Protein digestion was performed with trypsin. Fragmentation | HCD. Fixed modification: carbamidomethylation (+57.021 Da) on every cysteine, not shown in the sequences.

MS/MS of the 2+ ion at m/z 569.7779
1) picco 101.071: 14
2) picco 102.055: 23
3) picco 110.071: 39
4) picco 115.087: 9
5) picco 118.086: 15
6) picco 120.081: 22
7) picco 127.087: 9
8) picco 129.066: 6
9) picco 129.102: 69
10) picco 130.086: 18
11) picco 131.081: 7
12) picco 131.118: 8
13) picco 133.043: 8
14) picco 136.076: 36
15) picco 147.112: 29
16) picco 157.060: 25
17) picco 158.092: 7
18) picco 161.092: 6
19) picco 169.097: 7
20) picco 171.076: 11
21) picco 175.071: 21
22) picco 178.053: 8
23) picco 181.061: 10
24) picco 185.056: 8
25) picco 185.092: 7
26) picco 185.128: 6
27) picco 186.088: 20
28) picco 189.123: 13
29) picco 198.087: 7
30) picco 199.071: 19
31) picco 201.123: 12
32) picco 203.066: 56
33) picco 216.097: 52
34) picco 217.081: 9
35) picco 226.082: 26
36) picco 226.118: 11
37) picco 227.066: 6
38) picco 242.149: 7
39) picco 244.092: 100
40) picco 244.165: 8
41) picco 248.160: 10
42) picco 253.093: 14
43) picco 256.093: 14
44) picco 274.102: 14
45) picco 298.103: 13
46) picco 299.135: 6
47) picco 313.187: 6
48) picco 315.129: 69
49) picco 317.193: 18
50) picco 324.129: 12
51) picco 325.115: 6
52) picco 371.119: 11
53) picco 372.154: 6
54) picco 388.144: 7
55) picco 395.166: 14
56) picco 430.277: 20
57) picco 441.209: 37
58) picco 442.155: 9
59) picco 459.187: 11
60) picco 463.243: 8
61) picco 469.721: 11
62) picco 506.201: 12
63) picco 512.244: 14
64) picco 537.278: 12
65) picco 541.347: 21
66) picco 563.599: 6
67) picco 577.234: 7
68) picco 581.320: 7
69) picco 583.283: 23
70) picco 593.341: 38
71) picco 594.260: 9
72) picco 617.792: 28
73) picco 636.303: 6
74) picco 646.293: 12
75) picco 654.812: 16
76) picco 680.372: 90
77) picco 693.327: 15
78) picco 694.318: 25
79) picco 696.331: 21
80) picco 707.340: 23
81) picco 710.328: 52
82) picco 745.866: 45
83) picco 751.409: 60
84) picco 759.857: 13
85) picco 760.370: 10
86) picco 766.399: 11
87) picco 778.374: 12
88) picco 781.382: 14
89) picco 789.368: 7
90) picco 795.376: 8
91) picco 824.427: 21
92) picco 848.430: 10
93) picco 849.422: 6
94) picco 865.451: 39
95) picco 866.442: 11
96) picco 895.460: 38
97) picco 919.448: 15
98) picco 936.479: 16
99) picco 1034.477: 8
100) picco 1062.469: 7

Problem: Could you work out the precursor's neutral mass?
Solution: Computed: 1137.541 Da. Method: (m/z − 1.00728) × 2.

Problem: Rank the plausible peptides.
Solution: SDANASYLRAA
Confidence: 0.99

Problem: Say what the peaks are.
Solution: y6 680.37, y7 751.41, b2 203.07, y8 865.45, y5 593.34, immonium Y 136.08, a2 175.07, y4 430.28, y3 317.19, b3 274.10, b3-H2O 256.09, b5 459.19, b4-NH3 371.12, y8-NH3 848.43, b5-NH3 442.16, b2-H2O 185.06, b4 388.14, y2 161.09

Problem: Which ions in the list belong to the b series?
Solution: b2, b3, b4 and b5.

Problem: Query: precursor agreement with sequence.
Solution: Referenced to the computed m/z of 569.7780, the error is -0.2 ppm.